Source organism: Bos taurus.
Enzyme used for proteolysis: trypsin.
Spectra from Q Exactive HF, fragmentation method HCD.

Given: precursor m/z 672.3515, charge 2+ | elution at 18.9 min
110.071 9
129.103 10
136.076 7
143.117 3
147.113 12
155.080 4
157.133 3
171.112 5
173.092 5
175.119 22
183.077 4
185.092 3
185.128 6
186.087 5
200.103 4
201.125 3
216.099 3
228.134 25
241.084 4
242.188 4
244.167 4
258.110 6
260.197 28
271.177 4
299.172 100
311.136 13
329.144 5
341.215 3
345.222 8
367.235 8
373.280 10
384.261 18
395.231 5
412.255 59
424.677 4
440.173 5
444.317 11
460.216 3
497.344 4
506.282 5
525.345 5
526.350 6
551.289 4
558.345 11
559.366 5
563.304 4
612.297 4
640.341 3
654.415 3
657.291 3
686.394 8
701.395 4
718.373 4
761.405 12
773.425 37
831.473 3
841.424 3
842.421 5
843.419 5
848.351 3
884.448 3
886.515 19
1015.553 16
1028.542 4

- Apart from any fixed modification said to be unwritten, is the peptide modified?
  None.

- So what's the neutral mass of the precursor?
  Multiplying (m/z − 1.00728) by 2 gives a neutral mass of 1342.688 Da.

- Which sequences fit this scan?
  EAQELSQNVAVR (secure)

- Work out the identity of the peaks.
  y1 at 175.119, y3 at 345.222, y5 at 558.345, y6 at 686.394, y7 at 773.425, y8 at 886.515, y9 at 1015.553, b3 at 329.144, y10-H2O++ at 563.304, b2-H2O at 183.077, b3-H2O at 311.136, b4-H2O at 440.173, a2 at 173.092

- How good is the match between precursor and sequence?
  Error +3.2 ppm vs. calculated m/z 672.3493.

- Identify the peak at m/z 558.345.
  At m/z 558.345 the ion is y5, which denotes the last 5 residues (NVAVR), charge 1+.

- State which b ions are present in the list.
  b3.

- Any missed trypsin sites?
  Zero.